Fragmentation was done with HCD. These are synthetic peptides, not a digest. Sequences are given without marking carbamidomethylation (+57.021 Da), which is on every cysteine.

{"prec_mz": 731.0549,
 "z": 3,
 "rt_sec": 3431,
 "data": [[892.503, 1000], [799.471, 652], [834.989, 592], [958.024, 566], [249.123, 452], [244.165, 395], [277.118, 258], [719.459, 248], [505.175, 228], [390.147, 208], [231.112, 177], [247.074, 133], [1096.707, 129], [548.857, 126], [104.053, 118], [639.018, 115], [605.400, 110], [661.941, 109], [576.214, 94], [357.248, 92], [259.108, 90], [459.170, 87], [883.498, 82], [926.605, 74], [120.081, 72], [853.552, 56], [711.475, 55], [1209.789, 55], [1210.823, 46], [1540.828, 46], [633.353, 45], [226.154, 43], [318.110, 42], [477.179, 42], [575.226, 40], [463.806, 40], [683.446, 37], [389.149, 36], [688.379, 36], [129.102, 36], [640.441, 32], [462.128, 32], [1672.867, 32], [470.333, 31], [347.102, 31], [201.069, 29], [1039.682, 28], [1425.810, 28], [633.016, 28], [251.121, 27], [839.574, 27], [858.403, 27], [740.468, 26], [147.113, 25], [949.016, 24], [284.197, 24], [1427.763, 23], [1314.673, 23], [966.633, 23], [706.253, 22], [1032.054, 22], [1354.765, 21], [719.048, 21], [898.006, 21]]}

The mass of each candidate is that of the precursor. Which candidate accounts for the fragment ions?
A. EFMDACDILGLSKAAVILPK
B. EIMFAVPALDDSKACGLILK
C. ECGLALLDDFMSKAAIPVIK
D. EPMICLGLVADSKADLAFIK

Choose A, EFMDACDILGLSKAAVILPK.

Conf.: 0.99
Fragment ions: 892.503 = y(17)^2, 799.471 = y(15)^2, 834.989 = y(16)^2, 958.024 = y(18)^2, 249.123 = a(2), 244.165 = y(2), 277.118 = b(2), 719.459 = y(14)^2, 505.175 = b(4)-H2O, 390.147 = b(3)-H2O, 247.074 = int(MD), 1096.707 = y(11), 548.857 = y(11)^2, 104.053 = imm. M, 639.018 = y(18)^3, 605.400 = y(12)^2, 661.941 = y(13)^2, 576.214 = b(5)-H2O, 357.248 = y(3), 259.108 = b(2)-H2O, 883.498 = y(17)-H2O^2, 926.605 = y(9), 120.081 = imm. F, 711.475 = y(7), 1209.789 = y(12), 226.154 = y(2)-H2O, 318.110 = int(MDA), 463.806 = y(9)^2, 389.149 = int(CDI), 129.102 = y(1)-H2O, 640.441 = y(6), 462.128 = int(DACD), 470.333 = y(4), 347.102 = int(DAC), 1039.682 = y(10), 839.574 = y(8), 147.113 = y(1), 949.016 = y(18)-H2O^2, 284.197 = int(ILG)